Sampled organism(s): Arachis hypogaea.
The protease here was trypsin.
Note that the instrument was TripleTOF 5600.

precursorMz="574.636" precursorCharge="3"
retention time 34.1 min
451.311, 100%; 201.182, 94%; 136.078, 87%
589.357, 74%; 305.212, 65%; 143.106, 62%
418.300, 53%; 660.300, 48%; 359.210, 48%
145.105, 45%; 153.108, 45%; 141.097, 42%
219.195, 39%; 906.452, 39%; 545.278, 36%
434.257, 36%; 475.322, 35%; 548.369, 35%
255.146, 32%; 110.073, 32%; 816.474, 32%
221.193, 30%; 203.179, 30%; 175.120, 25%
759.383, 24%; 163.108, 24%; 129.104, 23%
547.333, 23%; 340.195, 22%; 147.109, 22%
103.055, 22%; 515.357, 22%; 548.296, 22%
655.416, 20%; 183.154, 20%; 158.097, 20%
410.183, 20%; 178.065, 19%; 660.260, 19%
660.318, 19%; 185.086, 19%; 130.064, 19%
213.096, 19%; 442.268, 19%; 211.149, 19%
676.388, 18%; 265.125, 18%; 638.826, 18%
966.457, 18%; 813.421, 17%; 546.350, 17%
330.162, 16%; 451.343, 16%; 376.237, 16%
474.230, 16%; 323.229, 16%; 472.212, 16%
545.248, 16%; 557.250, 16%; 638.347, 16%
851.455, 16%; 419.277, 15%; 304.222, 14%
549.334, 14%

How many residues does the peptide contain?
Length: 13 residues.

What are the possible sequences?
[iTRAQ8plex]-LGNLNFVDADSPR
Estimated confidence: 0.99

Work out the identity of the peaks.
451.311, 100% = ?; 201.182, 94% = ?; 136.078, 87% = ?
589.357, 74% = b3; 305.212, 65% = intact tag; 143.106, 62% = ?
418.300, 53% = b1; 660.300, 48% = y6; 359.210, 48% = y3
145.105, 45% = ?; 153.108, 45% = ?; 141.097, 42% = ?
219.195, 39% = ?; 906.452, 39% = y8; 545.278, 36% = y5
434.257, 36% = ?; 475.322, 35% = b2; 548.369, 35% = ?
255.146, 32% = y2-17; 110.073, 32% = ?; 816.474, 32% = b5
221.193, 30% = ?; 203.179, 30% = ?; 175.120, 25% = y1
759.383, 24% = y7; 163.108, 24% = ?; 129.104, 23% = ?
547.333, 23% = ?; 340.195, 22% = ?; 147.109, 22% = ?
103.055, 22% = ?; 515.357, 22% = ?; 548.296, 22% = ?
655.416, 20% = ?; 183.154, 20% = ?; 158.097, 20% = y1-17
410.183, 20% = ?; 178.065, 19% = ?; 660.260, 19% = ?
660.318, 19% = ?; 185.086, 19% = ?; 130.064, 19% = ?
213.096, 19% = ?; 442.268, 19% = ?; 211.149, 19% = ?
676.388, 18% = ?; 265.125, 18% = ?; 638.826, 18% = ?
966.457, 18% = ?; 813.421, 17% = ?; 546.350, 17% = ?
330.162, 16% = ?; 451.343, 16% = ?; 376.237, 16% = ?
474.230, 16% = y4; 323.229, 16% = ?; 472.212, 16% = ?
545.248, 16% = ?; 557.250, 16% = ?; 638.347, 16% = ?
851.455, 16% = ?; 419.277, 15% = ?; 304.222, 14% = ?
549.334, 14% = ?

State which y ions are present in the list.
y1, y3, y4, y5, y6, y7 and y8.

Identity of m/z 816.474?
At m/z 816.474 the ion is b5, which denotes the first 5 residues (LGNLN), charge 1+.